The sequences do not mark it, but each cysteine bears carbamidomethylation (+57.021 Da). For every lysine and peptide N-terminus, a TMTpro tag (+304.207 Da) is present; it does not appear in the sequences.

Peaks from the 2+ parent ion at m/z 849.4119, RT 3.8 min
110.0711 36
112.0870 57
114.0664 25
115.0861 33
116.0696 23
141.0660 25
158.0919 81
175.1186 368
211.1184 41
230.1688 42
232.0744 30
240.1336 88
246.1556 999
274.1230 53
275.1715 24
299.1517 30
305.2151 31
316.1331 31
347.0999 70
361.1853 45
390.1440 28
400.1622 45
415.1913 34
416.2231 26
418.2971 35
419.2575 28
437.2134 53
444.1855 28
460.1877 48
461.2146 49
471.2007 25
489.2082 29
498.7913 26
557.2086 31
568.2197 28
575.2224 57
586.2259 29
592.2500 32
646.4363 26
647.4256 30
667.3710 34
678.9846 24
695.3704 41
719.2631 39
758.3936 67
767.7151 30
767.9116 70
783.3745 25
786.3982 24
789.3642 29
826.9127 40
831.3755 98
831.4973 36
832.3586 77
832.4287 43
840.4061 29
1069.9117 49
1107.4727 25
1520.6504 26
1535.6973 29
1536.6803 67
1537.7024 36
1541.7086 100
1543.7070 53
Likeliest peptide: NFEHLNSDFDR
Posterior probability: 0.95
Other contenders: none
Mass error: -2.2 ppm
Share of listed intensity explained: 20%
Bonds covered: 5 of 10
Source protein: NADP-dependent malic enzyme (ME1, P48163)
Taxon: Homo sapiens
Measured neutral mass: 1696.809 Da
Residues the ladder does not order: F2-E3, L5-D8, F9-D10
Fragment ions:
110.0711 36 imm. H
112.0870 57 imm. R-NH3
114.0664 25 ?
115.0861 33 ?
116.0696 23 ?
141.0660 25 ?
158.0919 81 y(1)-NH3
175.1186 368 y(1)
211.1184 41 ?
230.1688 42 ?
232.0744 30 ?
240.1336 88 ?
246.1556 999 ?
274.1230 53 ?
275.1715 24 ?
299.1517 30 ?
305.2151 31 intact tag
316.1331 31 ?
347.0999 70 ?
361.1853 45 ?
390.1440 28 ?
400.1622 45 ?
415.1913 34 ?
416.2231 26 ?
418.2971 35 ?
419.2575 28 b(1)
437.2134 53 y(3)
444.1855 28 ?
460.1877 48 ?
461.2146 49 ?
471.2007 25 ?
489.2082 29 ?
498.7913 26 ?
557.2086 31 ?
568.2197 28 ?
575.2224 57 ?
586.2259 29 ?
592.2500 32 ?
646.4363 26 ?
647.4256 30 ?
667.3710 34 a(3)
678.9846 24 ?
695.3704 41 b(3)
719.2631 39 ?
758.3936 67 ?
767.7151 30 ?
767.9116 70 ?
783.3745 25 ?
786.3982 24 ?
789.3642 29 ?
826.9127 40 ?
831.3755 98 ?
831.4973 36 ?
832.3586 77 ?
832.4287 43 b(4)
840.4061 29 precursor-H2O++
1069.9117 49 ?
1107.4727 25 ?
1520.6504 26 ?
1535.6973 29 ?
1536.6803 67 ?
1537.7024 36 ?
1541.7086 100 ?
1543.7070 53 ?

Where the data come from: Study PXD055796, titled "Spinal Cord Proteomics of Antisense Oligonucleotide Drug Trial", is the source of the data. Origin (species): Homo sapiens. Sample details: run type: fraction series; material: spinal cord tissue; extract: high-pH reversed-phase peptide fraction; fraction: 55. Digest: trypsin. Mass spectrometer: Orbitrap Astral. Fragmentation method: HCD.